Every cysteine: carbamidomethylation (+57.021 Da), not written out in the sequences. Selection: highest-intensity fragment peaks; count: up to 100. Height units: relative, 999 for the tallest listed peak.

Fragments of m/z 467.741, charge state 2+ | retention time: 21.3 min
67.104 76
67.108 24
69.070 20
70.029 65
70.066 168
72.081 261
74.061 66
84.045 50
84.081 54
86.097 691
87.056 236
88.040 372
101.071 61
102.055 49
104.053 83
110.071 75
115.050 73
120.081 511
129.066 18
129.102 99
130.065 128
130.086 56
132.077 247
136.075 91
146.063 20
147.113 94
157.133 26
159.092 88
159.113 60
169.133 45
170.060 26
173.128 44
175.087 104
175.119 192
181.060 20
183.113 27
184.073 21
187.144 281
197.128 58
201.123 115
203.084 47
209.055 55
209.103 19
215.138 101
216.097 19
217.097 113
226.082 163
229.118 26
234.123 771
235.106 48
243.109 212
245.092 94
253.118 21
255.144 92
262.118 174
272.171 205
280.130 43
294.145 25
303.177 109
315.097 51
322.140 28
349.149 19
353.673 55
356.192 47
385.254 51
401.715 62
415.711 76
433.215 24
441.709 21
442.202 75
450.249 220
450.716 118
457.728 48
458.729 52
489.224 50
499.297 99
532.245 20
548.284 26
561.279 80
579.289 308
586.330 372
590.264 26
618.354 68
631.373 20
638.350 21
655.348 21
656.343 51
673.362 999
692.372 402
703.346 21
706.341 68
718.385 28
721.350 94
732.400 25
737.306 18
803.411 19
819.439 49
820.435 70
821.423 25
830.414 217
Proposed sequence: NQLEFGAR
Confidence: 95%
Calculated monoisotopic mass: 933.4668 Da
Explained intensity: 32%
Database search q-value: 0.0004
Matched peaks: 86.097 -> imm L/I, 120.081 -> imm F, 692.372 -> y6, 579.289 -> y5, 87.056 -> a1, 450.249 -> y4, 243.109 -> b2, 175.119 -> y1, 226.082 -> b2-NH3, 303.177 -> y3, 561.279 -> y5-H2O, 820.435 -> y7, 401.715 -> y7-H2O++, 101.071 -> imm Q, 458.729 -> precursor-H2O++, 84.045 -> imm E-H2O, 102.055 -> imm E, 356.192 -> b3, 433.215 -> y4-NH3, 803.411 -> y7-NH3
Apparently also in the isolation window: NFSSNLPR [z=2] - 262.118 -> b2, 272.171 -> y2, 349.149 -> b3, 385.254 -> y3, 499.297 -> y4, 586.330 -> y5, 673.362 -> y6

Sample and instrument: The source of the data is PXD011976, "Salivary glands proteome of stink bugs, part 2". The sample comes from Nezara viridula. Recorded for this sample: material: salivary glands; sex and stage: mature female; extract: soluble protein extract, trypsin digest. Cleavage enzyme: trypsin. Data were collected on Q Exactive Plus.